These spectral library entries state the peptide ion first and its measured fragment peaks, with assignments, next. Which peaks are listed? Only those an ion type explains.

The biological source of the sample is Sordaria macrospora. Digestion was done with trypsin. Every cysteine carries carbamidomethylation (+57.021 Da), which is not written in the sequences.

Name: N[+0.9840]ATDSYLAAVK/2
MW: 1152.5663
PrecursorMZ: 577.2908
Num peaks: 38
84.081 5 imm. K-17
86.097 7 imm. L/I
129.102 12 y1-18
130.086 11 y1-17
136.076 5 imm. Y
145.097 3 int. AT-28
147.113 28 y1
159.077 100 a2
173.091 2 int. AT
187.071 53 b2
189.087 11 int. TD-28
217.082 19 int. TD
246.181 16 y2
251.103 3 int. SY
270.108 11 b3-18
286.103 3 int. TDS-18
288.118 12 b3
304.114 3 int. TDS
317.218 20 y3
348.118 2 int. DSY-18
364.188 5 int. SYL
366.130 2 int. DSY
385.134 8 b4-18
388.255 27 y4
403.147 4 b4
419.228 3 int. YLAA
435.223 6 int. SYLA
475.252 3 y9-18^2
479.215 2 int. DSYL
501.340 23 y5
510.772 4 y10-18^2
635.235 3 b6-18
664.402 26 y6
751.435 67 y7
819.344 5 b8-18
848.447 3 y8-18
866.462 47 y8
967.516 47 y9
Match probability: 98%

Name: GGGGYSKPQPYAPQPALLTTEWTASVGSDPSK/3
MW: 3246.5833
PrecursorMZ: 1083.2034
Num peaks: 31
233.129 5 int. PY-28
234.146 6 y2
261.126 5 int. PY
282.183 21 int. PAL
331.197 54 y3
332.161 4 int. PYA
394.210 8 int. APQP
395.268 7 int. PALL
417.175 4 int. TEW
446.222 8 y4
507.294 17 int. PQPAL
533.261 5 y5
557.269 30 int. PQPYA
590.279 51 y6
607.279 5 b7
689.348 18 y7
776.379 40 y8
832.384 31 b9
847.413 49 y9
921.972 5 y18-17^2
930.469 6 y18^2
948.466 55 y10
1092.500 9 b11
1134.550 39 y11
1146.532 7 b12-17
1163.551 100 b12
1263.572 39 y12
1364.620 42 y13
1465.690 33 y14
1578.746 31 y15
1859.941 29 y18
Match probability: 99%